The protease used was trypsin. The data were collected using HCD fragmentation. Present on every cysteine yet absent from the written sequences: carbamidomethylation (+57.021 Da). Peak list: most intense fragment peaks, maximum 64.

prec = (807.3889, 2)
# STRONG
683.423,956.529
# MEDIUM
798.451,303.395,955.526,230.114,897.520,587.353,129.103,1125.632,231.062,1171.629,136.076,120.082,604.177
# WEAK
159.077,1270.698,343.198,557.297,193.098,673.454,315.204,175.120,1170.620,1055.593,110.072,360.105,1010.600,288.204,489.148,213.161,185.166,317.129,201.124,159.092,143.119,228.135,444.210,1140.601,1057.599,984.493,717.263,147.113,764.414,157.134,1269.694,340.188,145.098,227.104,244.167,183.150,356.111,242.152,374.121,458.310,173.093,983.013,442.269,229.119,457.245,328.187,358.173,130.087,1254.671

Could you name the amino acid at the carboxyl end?
Arginine (R)

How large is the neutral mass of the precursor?
1612.763 Da, obtained as 2 × (m/z − 1.00728).

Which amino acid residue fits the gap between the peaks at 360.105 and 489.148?
The two peaks differ by 129.043; this matches glutamate (E), residue mass 129.043.

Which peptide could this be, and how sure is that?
{"DDEEDLVDPQAVLR": "very strong"}

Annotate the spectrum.
683.423 [y6], 798.451 [y7], 897.520 [y8], 1125.632 [y10], 231.062 [b2], 604.177 [b5], 175.120 [y1], 360.105 [b3], 1010.600 [y9], 288.204 [y2], 489.148 [b4], 717.263 [b6], 356.111 [internal DEE-H2O], 374.121 [internal DEE], 458.310 [y4], 328.187 [internal DLV], 1254.671 [y11]

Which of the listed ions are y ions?
y1, y2, y4, y6, y7, y8, y9, y10 and y11.

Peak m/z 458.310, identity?
Ion: y4. m/z: 458.310. Corresponds to the last 4 residues (AVLR), charge 1+.